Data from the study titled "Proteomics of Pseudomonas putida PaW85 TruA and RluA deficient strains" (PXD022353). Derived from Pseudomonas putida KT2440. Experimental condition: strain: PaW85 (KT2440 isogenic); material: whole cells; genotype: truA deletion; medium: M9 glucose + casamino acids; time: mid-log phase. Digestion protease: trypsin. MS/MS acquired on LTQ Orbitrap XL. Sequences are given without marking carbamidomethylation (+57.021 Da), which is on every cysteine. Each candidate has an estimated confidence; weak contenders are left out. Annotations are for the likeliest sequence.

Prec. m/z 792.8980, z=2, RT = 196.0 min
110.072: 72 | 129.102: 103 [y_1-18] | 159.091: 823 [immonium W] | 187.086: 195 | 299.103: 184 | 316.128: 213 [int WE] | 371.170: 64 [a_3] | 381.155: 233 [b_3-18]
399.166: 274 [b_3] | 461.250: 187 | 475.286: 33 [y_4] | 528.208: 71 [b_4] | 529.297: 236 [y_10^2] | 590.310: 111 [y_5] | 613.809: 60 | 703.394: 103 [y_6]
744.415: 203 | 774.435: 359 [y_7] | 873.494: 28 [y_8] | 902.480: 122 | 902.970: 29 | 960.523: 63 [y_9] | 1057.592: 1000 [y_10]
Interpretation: (pyro)-QTWEPSVALDLNTK, probability 99%
PTMs: cyclisation to pyroglutamate on the N-terminus
Monoisotopic mass: 1583.7831 Da
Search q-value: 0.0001
Protein match: Protein-export protein SecB (secB, Q88CX7)
Protein's organism: Pseudomonas putida
Observed mass: 1583.781 Da
Order not shown by the fragments: Q1-W3, L11-K14